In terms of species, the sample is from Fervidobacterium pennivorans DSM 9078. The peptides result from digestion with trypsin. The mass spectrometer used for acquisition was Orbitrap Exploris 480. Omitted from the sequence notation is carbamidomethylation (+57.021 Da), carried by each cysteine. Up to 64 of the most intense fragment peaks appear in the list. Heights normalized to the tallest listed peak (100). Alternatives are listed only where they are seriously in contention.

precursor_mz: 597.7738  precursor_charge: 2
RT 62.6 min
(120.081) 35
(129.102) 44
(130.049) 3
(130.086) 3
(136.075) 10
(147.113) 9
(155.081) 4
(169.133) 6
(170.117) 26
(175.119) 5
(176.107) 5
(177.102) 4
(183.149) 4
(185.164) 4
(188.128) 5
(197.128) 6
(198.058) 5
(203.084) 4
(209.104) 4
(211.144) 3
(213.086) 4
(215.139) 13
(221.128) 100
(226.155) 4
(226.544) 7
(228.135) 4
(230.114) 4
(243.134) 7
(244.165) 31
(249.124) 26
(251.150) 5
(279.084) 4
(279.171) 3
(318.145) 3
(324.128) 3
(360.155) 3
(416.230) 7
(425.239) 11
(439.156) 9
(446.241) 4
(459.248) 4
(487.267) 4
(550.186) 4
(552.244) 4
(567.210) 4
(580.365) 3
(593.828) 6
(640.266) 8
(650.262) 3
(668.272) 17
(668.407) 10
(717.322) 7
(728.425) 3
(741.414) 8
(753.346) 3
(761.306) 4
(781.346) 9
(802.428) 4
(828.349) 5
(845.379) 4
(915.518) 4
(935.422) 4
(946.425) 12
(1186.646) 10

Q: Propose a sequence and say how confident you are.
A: TFTQDDAHIF, confident

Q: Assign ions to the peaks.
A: 221.128 [a2], 120.081 [imm(F)], 249.124 [b2], 946.425 [y8], 439.156 [int(DDAH)], 416.230 [y3], 717.322 [y6], 828.349 [y7-NH3], 487.267 [y4], 761.306 [b7-H2O], 845.379 [y7], 279.171 [y2], 324.128 [int(DAH)]

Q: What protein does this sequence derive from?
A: Threonine--tRNA ligase (thrS, H9UC13), residues 381 to 390.

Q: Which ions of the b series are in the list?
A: b2.